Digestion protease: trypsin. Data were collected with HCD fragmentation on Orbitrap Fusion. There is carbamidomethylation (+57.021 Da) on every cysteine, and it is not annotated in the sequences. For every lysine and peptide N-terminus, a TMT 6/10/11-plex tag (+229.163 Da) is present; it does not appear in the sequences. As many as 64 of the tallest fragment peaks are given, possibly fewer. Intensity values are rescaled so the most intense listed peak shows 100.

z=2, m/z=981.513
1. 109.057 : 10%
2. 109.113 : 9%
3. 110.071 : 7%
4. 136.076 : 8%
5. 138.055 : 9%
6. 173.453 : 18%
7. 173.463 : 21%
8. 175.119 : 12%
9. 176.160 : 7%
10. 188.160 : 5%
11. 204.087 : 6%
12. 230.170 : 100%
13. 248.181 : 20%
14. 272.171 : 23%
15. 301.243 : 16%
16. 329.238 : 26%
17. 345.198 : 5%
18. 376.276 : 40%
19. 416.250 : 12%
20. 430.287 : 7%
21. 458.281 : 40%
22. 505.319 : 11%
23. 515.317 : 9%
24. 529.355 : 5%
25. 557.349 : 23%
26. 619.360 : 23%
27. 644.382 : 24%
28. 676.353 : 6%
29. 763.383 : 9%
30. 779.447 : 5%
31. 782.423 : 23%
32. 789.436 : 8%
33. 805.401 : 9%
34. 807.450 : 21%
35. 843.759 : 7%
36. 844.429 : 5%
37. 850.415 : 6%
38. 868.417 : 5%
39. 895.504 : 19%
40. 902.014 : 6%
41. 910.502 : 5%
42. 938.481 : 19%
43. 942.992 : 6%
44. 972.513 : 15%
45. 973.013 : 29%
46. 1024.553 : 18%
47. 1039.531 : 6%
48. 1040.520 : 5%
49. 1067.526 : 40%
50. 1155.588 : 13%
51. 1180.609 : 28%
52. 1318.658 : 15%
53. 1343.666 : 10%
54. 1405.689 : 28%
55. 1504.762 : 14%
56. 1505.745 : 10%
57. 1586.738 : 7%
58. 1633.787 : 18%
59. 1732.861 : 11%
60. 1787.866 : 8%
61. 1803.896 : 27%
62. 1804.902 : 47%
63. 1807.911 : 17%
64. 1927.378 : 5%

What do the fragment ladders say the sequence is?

The precursor is at m/z 981.513, its charge is 2+, and its neutral mass is 1961.011 Da.

y ladder, starting at 19.018 for water plus a proton, read from the C-terminus:
y1 376.276: +357.258 = K(+229.16)
y2 505.319: +129.043 = E
y3 619.360: +114.041 = N
y4 782.423: +163.063 = Y
y5 895.504: +113.081 = L/I
y6 1024.553: +129.049 = E
y7 1155.588: +131.035 = M
y8 1318.658: +163.070 = Y
y9 1405.689: +87.031 = S
y10 1504.762: +99.073 = V
y11 1633.787: +129.025 = E
Gap between the last y ion and the whole peptide (MH+): 328.23 = V with the terminal +229.16

The b ladder begins at 1.007 (a proton) and is read from the N-terminus:
b1 329.238: +328.231 = V with the terminal +229.16
b2 458.281: +129.043 = E
b3 557.349: +99.068 = V
b4 644.382: +87.033 = S
b5 807.450: +163.068 = Y
b6 938.481: +131.031 = M
b7 1067.526: +129.045 = E
b8 1180.609: +113.083 = L/I
b9 1343.666: +163.057 = Y
b11 1586.738: +243.072 = a gap consistent with D + Q, or E + N
Whole peptide (MH+, less water) minus the last b ion: 357.27 = K(+229.16)

The matched peptide is VEVSYMEIYNEK, calculated mass 1961.022 Da. Caveat: nothing in these steps tells L from I.

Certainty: 0.90
Matched peaks: 376.276 [y1 +K] | 505.319 [y2 +E] | 619.360 [y3 +N] | 782.423 [y4 +Y] | 895.504 [y5 +I] | 1024.553 [y6 +E] | 1155.588 [y7 +M] | 1318.658 [y8 +Y] | 1405.689 [y9 +S] | 1504.762 [y10 +V] | 1633.787 [y11 +E] | 329.238 [b1 +V] | 458.281 [b2 +E] | 557.349 [b3 +V] | 644.382 [b4 +S] | 807.450 [b5 +Y] | 938.481 [b6 +M] | 1067.526 [b7 +E] | 1180.609 [b8 +I] | 1343.666 [b9 +Y] | 1586.738 [b11 +NE] | 789.436 [b5-H2O] | 301.243 [a1] | 430.287 [a2] | 529.355 [a3] | 779.447 [a5] | 1039.531 [a7] | 972.513 [prec-H2O^2] | 973.013 [prec-NH3^2] | 136.076 [imm. Y] | 230.170 [tag ion]